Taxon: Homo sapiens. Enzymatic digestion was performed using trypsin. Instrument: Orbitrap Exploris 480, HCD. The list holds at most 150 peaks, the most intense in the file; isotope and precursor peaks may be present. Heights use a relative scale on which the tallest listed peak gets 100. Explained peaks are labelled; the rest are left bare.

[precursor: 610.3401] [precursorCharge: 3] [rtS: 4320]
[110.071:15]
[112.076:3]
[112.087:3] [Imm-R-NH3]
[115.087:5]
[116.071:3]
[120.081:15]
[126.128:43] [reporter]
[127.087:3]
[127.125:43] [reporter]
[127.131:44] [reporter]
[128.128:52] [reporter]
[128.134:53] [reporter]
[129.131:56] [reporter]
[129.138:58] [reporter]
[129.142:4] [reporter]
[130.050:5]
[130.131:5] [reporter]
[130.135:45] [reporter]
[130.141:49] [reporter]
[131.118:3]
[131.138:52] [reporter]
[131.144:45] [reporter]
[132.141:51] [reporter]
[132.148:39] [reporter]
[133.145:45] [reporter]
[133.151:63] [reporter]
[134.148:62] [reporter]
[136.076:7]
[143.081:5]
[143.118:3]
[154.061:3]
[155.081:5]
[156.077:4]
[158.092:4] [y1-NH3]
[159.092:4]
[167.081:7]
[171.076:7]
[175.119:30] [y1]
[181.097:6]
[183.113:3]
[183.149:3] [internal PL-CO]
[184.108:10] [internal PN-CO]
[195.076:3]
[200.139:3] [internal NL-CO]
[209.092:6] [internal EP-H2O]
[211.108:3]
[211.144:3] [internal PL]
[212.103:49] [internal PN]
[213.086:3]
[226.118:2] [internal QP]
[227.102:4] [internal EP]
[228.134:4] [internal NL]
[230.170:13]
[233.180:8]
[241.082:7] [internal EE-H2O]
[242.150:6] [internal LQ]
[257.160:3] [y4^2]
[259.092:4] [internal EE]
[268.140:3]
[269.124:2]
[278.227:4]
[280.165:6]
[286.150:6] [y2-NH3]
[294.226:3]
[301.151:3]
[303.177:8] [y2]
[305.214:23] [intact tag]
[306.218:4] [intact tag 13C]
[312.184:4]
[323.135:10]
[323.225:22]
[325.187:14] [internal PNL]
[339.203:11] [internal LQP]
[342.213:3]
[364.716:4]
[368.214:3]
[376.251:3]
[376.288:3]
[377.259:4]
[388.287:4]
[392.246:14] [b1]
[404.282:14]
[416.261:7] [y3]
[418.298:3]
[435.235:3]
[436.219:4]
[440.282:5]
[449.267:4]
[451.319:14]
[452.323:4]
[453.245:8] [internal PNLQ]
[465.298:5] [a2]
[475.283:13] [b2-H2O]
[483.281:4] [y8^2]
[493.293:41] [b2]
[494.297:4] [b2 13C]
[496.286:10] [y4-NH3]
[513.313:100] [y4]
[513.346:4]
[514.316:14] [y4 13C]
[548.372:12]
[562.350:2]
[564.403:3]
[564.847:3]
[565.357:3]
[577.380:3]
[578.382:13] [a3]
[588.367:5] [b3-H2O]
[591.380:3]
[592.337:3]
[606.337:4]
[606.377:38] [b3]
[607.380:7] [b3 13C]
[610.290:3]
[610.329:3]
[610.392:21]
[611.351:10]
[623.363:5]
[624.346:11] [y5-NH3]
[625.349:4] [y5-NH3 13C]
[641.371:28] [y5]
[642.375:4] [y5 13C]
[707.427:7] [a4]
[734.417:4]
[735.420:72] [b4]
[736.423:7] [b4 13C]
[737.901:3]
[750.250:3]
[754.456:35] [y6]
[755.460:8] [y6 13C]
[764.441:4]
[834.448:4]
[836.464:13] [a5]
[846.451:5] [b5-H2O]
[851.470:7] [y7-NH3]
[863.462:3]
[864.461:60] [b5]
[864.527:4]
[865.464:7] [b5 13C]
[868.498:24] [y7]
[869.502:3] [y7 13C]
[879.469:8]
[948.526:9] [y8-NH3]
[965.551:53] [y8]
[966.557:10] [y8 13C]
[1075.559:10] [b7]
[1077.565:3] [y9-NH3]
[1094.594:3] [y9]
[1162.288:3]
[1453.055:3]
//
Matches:
#1 (tmtpro)-STLEEPNLQPLQR (0.99)
Elemental formula: C73[13C]7H134N20[15N]2O26
Monoisotopic mass: 1828.0015 Da
Error: -1.7 ppm
Share of listed intensity explained: 81%
Bond coverage: 12 of 12
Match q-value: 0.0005
Neutral mass: 1827.998 Da